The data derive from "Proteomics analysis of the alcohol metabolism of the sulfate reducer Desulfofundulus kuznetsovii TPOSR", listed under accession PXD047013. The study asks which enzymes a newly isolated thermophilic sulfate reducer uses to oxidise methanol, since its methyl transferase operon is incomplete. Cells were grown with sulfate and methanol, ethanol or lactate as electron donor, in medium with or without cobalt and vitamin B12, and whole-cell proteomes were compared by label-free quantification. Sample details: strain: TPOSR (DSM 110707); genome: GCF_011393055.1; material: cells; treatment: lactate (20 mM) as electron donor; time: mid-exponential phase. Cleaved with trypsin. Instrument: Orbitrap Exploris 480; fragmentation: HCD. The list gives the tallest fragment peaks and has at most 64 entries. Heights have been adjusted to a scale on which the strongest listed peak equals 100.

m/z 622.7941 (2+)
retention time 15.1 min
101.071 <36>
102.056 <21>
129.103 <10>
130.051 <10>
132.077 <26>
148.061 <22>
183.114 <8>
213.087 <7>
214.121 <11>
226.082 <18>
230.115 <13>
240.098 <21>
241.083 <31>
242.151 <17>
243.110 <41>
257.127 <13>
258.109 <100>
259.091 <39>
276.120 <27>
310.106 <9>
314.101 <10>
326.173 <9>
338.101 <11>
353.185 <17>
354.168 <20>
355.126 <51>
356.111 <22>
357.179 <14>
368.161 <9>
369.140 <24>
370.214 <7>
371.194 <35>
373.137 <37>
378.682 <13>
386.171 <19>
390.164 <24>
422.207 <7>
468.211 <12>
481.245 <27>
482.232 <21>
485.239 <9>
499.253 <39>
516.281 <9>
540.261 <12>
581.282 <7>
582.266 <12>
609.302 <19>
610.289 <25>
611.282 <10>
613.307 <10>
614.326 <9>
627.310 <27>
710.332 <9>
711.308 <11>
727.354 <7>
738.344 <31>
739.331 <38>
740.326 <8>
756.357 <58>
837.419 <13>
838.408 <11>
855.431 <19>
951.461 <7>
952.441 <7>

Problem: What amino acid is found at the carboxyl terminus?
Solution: Glutamate (E)

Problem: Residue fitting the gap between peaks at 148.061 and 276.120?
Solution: The gap equals 128.059 and corresponds to glutamine (Q), which has a residue mass of 128.059.

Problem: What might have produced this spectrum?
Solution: {"QEIQQEVNQE": "confident, 99%"}

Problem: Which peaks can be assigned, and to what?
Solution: y1 +E = 148.061, y2 +Q = 276.120, y3 +N = 390.164, b2 +QE = 258.109, b3 +I = 371.194, b4 +Q = 499.253, b5 +Q = 627.310, b6 +E = 756.357, b7 +V = 855.431, y1-H2O = 130.051, y2-NH3 = 259.091, y3-NH3 = 373.137, b2-H2O = 240.098, b2-NH3 = 241.083, b3-H2O = 353.185, b3-NH3 = 354.168, b4-H2O = 481.245, b4-NH3 = 482.232, b5-H2O = 609.302, b5-NH3 = 610.289, b6-H2O = 738.344, b6-NH3 = 739.331, b7-H2O = 837.419, b8-H2O = 951.461, b8-NH3 = 952.441, a1 = 101.071, a2 = 230.115, int(VN) = 214.121, int(IQ) = 242.151, int(NQ) = 243.110, int(QQ) = 257.127, int(QEV) = 357.179, int(QQE-H2O) = 368.161, int(QQE) = 386.171, int(QQEV) = 485.239, immonium E = 102.056

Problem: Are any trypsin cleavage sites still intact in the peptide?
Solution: None were missed.

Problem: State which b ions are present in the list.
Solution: b2, b3, b4, b5, b6 and b7.

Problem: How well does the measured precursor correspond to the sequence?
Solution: Referenced to the computed m/z of 622.7913, the error is +4.5 ppm.

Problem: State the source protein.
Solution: Translation initiation factor IF-3 (infC, A0A1M6F777, Desulfofundulus thermosubterraneus), residues 195 to 204.